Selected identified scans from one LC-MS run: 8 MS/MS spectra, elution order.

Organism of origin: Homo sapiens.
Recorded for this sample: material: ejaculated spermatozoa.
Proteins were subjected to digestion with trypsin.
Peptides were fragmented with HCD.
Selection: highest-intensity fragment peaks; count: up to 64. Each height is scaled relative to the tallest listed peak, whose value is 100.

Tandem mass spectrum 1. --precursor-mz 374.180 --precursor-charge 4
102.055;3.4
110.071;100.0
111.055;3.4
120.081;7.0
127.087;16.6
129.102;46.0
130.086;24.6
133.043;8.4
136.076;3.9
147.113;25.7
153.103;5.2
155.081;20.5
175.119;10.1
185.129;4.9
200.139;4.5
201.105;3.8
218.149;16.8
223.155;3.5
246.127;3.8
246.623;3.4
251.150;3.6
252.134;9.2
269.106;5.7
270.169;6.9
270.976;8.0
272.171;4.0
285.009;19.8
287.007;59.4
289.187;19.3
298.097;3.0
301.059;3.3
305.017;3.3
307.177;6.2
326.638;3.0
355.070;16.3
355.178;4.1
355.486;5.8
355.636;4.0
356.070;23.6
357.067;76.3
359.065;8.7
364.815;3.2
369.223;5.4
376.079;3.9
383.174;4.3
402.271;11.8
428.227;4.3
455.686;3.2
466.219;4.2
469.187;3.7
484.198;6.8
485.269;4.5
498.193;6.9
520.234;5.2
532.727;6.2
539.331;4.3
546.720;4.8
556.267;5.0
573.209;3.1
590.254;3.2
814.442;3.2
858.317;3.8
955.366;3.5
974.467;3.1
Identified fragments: 147.113 -> y1 +K; 218.149 -> y2 +A; 289.187 -> y3 +A; 402.271 -> y4 +I; 539.331 -> y5 +H; 270.169 -> y5 2+; 814.442 -> y8 +SST; 974.467 -> y9 +C(cam); 556.267 -> y10 2+ +H; 466.219 -> y13 3+ +GPM; 155.081 -> b2 +PG; 252.134 -> b3 +P; 383.174 -> b4 +M; 520.234 -> b5 +H; 955.366 -> b9; 546.720 -> b10 2+ +H; 364.815 -> b10 3+; 129.102 -> y1-H2O; 130.086 -> y1-NH3; 200.139 -> y2-H2O; 469.187 -> b9-H2O 2+; 127.087 -> a2; 355.178 -> a4; 185.129 -> int IA; 223.155 -> int HI-CO; 251.150 -> int HI; 269.106 -> int MH; 298.097 -> int HC(cam); 110.071 -> immonium H; 133.043 -> immonium C(cam)
Best match: PGPMHC(cam)SSTHIAAK (99%)
Modified residues: carbamidomethylation on C6 | Molecular formula: C62H100N20O19S2 | Monoisotopic mass: 1492.6915 Da | Species: Homo sapiens

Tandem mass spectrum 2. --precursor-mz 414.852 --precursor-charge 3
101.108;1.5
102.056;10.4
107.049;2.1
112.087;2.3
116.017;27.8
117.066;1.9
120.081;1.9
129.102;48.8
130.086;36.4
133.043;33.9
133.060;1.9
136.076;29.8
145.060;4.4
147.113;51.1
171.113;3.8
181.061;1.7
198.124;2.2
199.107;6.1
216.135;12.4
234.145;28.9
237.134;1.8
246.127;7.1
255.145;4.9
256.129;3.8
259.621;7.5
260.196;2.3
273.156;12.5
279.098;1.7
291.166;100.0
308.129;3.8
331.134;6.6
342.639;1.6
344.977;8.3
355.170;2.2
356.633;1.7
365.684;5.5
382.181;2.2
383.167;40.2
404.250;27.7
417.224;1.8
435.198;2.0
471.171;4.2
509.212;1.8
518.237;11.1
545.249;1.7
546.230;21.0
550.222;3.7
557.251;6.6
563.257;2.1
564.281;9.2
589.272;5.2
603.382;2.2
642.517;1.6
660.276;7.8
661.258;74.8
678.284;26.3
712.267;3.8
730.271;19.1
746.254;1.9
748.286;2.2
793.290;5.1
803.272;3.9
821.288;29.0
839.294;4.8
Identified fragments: 147.113 -> y1 +K; 234.145 -> y2 +S; 291.166 -> y3 +G; 404.250 -> y4 +L; 564.281 -> y5 +C(cam); 557.251 -> y9 2+; 839.294 -> b6; 129.102 -> y1-H2O; 130.086 -> y1-NH3; 216.135 -> y2-H2O; 273.156 -> y3-H2O; 383.167 -> b3-H2O; 546.230 -> b4-H2O; 661.258 -> b5-H2O; 331.134 -> b5-H2O 2+; 821.288 -> b6-H2O; 102.056 -> a1; 117.066 -> int GS-CO; 145.060 -> int GS; 171.113 -> int LG; 279.098 -> int YD; 435.198 -> int N(deam)RY; 550.222 -> int N(deam)RYD; 101.108 -> immonium K; 112.087 -> immonium R-NH3; 133.043 -> immonium C(cam); 136.076 -> immonium Y
Best match: EN(deam)RYDC(cam)LGSK (99%)
Modified residues: deamidation on N2 and carbamidomethylation on C6 | Molecular formula: C50H79N15O20S | Monoisotopic mass: 1241.5347 Da | Species: Homo sapiens

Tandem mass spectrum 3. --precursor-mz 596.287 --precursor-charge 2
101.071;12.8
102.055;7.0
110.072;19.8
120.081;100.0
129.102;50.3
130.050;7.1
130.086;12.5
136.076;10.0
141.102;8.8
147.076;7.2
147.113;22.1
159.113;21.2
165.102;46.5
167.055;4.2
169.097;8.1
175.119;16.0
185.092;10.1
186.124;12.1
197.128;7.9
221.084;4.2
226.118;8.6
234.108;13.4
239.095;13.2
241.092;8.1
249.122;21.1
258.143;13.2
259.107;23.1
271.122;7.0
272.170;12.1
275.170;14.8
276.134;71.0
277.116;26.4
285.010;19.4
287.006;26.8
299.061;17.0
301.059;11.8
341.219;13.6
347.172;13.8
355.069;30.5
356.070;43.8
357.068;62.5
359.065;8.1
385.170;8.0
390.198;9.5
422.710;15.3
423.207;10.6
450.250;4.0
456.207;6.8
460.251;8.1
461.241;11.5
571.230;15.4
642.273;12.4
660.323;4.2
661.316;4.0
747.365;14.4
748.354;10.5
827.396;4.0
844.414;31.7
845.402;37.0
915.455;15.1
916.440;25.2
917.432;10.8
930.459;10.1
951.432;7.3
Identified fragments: 147.113 -> y1 +K; 275.170 -> y2 +Q; 390.198 -> y3 +N(deam); 461.241 -> y4 +A; 661.316 -> y6 +AE; 748.354 -> y7 +S; 845.402 -> y8 +P; 423.207 -> y8 2+; 916.440 -> y9 +A; 276.134 -> b2 +FQ; 347.172 -> b3 +A; 129.102 -> y1-H2O; 130.086 -> y1-NH3; 258.143 -> y2-NH3; 827.396 -> y8-H2O; 259.107 -> b2-NH3; 385.170 -> int PSAE; 456.207 -> int PSAEA; 101.071 -> immonium Q; 102.055 -> immonium E; 120.081 -> immonium F
Best match: FQAPSAEAN(deam)QK (95%)
Modified residues: deamidation on N9 | Molecular formula: C51H78N14O19 | Monoisotopic mass: 1190.5568 Da | Species: Homo sapiens

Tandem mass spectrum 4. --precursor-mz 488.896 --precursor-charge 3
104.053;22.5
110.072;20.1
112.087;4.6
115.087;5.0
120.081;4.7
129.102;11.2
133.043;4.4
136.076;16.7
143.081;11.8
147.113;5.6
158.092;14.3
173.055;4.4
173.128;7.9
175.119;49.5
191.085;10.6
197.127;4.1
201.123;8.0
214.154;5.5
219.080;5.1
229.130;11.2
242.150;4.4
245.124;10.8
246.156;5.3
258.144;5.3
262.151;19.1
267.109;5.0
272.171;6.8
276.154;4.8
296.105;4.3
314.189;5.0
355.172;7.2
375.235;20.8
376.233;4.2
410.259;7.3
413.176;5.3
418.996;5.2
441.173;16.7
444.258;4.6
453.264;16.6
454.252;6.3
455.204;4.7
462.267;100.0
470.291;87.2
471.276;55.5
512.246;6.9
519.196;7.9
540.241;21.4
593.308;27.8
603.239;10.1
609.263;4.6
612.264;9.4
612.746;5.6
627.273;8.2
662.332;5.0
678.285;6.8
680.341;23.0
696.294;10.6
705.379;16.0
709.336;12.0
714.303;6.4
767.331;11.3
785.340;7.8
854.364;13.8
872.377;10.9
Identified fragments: 175.119 -> y1 +R; 262.151 -> y2 +S; 375.235 -> y3 +L; 462.267 -> y4 +S; 593.308 -> y5 +M; 680.341 -> y6 +S; 441.173 -> b4; 540.241 -> b5 +V; 627.273 -> b6 +S; 714.303 -> b7 +S; 785.340 -> b8 +A; 872.377 -> b9 +S; 158.092 -> y1-NH3; 245.124 -> y2-NH3; 444.258 -> y4-H2O; 662.332 -> y6-H2O; 609.263 -> b6-H2O; 696.294 -> b7-H2O; 767.331 -> b8-H2O; 854.364 -> b9-H2O; 413.176 -> a4; 512.246 -> a5; 173.128 -> int SL-CO; 191.085 -> int SM-CO; 201.123 -> int SL; 219.080 -> int SM; 267.109 -> int EH; 104.053 -> immonium M; 110.072 -> immonium H; 112.087 -> immonium R-NH3
Best match: SSEHVSSASMSLSR (99%)
Modified residues: none | Molecular formula: C57H97N19O24S | Monoisotopic mass: 1463.6675 Da | Species: Homo sapiens

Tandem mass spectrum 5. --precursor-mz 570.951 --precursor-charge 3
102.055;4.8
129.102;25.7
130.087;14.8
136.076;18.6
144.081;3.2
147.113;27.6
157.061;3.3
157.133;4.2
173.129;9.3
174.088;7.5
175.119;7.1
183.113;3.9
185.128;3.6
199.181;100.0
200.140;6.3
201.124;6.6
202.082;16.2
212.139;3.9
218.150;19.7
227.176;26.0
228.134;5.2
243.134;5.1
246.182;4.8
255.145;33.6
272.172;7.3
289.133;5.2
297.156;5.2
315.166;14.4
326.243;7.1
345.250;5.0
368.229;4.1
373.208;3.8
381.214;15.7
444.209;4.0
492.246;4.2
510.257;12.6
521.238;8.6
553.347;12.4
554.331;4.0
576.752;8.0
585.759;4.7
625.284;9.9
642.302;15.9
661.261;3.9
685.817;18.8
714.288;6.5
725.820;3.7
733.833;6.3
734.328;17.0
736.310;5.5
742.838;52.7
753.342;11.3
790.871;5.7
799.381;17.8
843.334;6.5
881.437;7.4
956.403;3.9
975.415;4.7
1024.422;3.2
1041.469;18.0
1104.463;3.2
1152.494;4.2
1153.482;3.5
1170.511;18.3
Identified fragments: 147.113 -> y1 +K; 218.150 -> y2 +A; 381.214 -> y3 +Y; 510.257 -> y4 +E; 625.284 -> y5 +D; 753.342 -> y6 +Q; 881.437 -> y7 +K; 1041.469 -> y8 +C(cam); 521.238 -> y8 2+; 1170.511 -> y9 +E; 585.759 -> y9 2+; 642.302 -> y10 2+ +L; 685.817 -> y11 2+ +S; 742.838 -> y12 2+ +N; 799.381 -> y13 2+ +L; 227.176 -> b2 +LL; 129.102 -> y1-H2O; 130.087 -> y1-NH3; 200.140 -> y2-H2O; 201.124 -> y2-NH3; 492.246 -> y4-H2O; 736.310 -> y6-NH3; 1152.494 -> y9-H2O; 1153.482 -> y9-NH3; 576.752 -> y9-H2O 2+; 733.833 -> y12-H2O 2+; 734.328 -> y12-NH3 2+; 790.871 -> y13-NH3 2+; 199.181 -> a2; 174.088 -> int NS-CO; 202.082 -> int NS; 228.134 -> int LN; 243.134 -> int LE; 289.133 -> int C(cam)K; 297.156 -> int LNS-H2O; 315.166 -> int LNS; 444.209 -> int NSLE; 102.055 -> immonium E; 136.076 -> immonium Y
Best match: LLNSLEC(cam)KQDEYAK (99%)
Modified residues: carbamidomethylation on C7 | Molecular formula: C73H119N19O26S | Monoisotopic mass: 1709.8294 Da | Species: Homo sapiens

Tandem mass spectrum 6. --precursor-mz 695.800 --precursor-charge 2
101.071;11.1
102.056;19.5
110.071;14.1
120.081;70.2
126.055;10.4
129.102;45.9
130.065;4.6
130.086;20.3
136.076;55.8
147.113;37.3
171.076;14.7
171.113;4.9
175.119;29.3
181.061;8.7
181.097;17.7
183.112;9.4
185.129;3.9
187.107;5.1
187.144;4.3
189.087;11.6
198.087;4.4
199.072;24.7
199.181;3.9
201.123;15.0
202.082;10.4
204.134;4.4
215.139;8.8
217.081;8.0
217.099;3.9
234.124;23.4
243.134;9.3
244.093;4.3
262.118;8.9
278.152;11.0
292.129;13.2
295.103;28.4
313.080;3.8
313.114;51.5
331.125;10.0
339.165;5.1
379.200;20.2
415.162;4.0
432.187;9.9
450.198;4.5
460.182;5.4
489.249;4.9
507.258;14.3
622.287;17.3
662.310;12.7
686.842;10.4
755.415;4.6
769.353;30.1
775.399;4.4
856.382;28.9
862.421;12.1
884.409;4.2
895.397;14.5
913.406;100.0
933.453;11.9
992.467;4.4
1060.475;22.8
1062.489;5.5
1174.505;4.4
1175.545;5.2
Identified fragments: 147.113 -> y1 +K; 278.152 -> y2 +M; 379.200 -> y3 +T; 507.258 -> y4 +Q; 622.287 -> y5 +D; 769.353 -> y6 +F; 856.382 -> y7 +S; 913.406 -> y8 +G; 1060.475 -> y9 +F; 1174.505 -> y10 +N; 217.081 -> b2 +ES; 331.125 -> b3 +N; 129.102 -> y1-H2O; 130.086 -> y1-NH3; 489.249 -> y4-H2O; 895.397 -> y8-H2O; 199.072 -> b2-H2O; 313.114 -> b3-H2O; 460.182 -> b4-H2O; 102.056 -> a1; 189.087 -> a2; 202.082 -> int SN; 234.124 -> int NF-CO; 244.093 -> int DQ; 262.118 -> int NF; 292.129 -> int FGS; 101.071 -> immonium Q; 120.081 -> immonium F
Best match: ESNFGSFDQTMK (99%)
Modified residues: none | Molecular formula: C59H87N15O22S | Monoisotopic mass: 1389.5871 Da | Species: Homo sapiens

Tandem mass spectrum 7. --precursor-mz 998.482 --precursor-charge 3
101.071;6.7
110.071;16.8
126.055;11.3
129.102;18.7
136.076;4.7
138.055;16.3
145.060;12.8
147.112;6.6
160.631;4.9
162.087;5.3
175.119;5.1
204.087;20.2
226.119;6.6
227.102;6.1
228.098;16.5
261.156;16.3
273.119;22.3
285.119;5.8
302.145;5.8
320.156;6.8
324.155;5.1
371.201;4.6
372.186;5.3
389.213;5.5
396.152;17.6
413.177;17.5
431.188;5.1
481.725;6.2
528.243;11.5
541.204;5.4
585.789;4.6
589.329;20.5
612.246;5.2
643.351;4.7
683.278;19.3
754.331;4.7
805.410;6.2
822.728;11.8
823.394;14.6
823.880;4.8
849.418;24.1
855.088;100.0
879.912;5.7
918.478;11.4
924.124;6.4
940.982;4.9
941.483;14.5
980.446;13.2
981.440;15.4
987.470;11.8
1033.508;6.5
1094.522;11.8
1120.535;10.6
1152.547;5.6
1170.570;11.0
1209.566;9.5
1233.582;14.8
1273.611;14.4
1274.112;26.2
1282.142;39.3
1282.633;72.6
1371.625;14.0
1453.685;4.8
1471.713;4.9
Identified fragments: 147.112 -> y1 +K; 261.156 -> y2 +N; 389.213 -> y3 +Q; 589.329 -> y5 +TV; 805.410 -> y7 +TD; 918.478 -> y8 +L; 1033.508 -> y9 +N(deam); 1170.570 -> y10 +H; 585.789 -> y10 2+; 1371.625 -> y12 +SN; 940.982 -> y17 2+; 1120.535 -> y21 2+; 1233.582 -> y23 2+ +PE; 1282.142 -> y24 2+ +P; 431.188 -> b5; 528.243 -> b6 +P; 754.331 -> b8 +PE; 129.102 -> y1-H2O; 371.201 -> y3-H2O; 372.186 -> y3-NH3; 1152.547 -> y10-H2O; 1453.685 -> y13-NH3; 1273.611 -> y24-NH3 2+; 228.098 -> b3-H2O; 285.119 -> b4-H2O; 413.177 -> b5-H2O; 273.119 -> int SGQ; 324.155 -> int PPE; 541.204 -> int PPEGC(cam); 612.246 -> int PPEGC(cam)A; 101.071 -> immonium Q; 110.071 -> immonium H; 1274.112 -> y24-NH3 2+ iso1; 1282.633 -> y24 2+ iso1
Best match: GTSGQPPEGC(cam)AAPTVIVSNHN(deam)LTDTVQNK (90%)
Modified residues: carbamidomethylation on C10 and deamidation on N21 | Molecular formula: C124H201N37O47S | Monoisotopic mass: 2992.4196 Da | Species: Homo sapiens

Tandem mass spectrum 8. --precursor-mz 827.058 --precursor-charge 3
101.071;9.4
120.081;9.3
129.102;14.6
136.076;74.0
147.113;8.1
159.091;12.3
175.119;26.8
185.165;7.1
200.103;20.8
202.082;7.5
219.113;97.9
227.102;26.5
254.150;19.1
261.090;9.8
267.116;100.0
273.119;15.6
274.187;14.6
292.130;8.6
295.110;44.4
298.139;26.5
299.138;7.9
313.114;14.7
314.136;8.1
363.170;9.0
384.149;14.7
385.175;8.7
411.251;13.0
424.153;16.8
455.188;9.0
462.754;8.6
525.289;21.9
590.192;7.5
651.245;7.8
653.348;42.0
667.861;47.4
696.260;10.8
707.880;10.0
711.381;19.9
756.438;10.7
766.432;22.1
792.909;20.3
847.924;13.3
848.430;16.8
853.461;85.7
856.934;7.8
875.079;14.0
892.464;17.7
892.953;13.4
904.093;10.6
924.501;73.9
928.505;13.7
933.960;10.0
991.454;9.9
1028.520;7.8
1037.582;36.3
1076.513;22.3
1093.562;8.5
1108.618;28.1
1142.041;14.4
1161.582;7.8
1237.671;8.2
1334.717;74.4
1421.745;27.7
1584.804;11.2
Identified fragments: 175.119 -> y1 +R; 274.187 -> y2 +V; 411.251 -> y3 +H; 525.289 -> y4 +N; 653.348 -> y5 +Q; 766.432 -> y6 +I; 853.461 -> y7 +S; 924.501 -> y8 +A; 462.754 -> y8 2+; 1037.582 -> y9 +L; 1108.618 -> y10 +A; 1237.671 -> y11 +E; 1334.717 -> y12 +P; 667.861 -> y12 2+; 1421.745 -> y13 +S; 711.381 -> y13 2+; 1584.804 -> y14 +Y; 792.909 -> y14 2+; 856.934 -> y15 2+ +Q; 892.464 -> y16 2+ +A; 1028.520 -> y19 2+ +SNA; 295.110 -> b2 +YM; 424.153 -> b3 +E; 696.260 -> b6 +SNA; 847.924 -> y15-H2O 2+; 848.430 -> y15-NH3 2+; 267.116 -> a2; 200.103 -> int AQ; 202.082 -> int SN; 227.102 -> int PE; 261.090 -> int ME; 273.119 -> int SNA; 292.130 -> int QY; 298.139 -> int PEA; 314.136 -> int SPE; 101.071 -> immonium Q; 136.076 -> immonium Y
Best match: YMESNAAQYSPEALASIQNHVR (99%)
Modified residues: none | Molecular formula: C106H163N31O36S | Monoisotopic mass: 2478.1598 Da | Species: Homo sapiens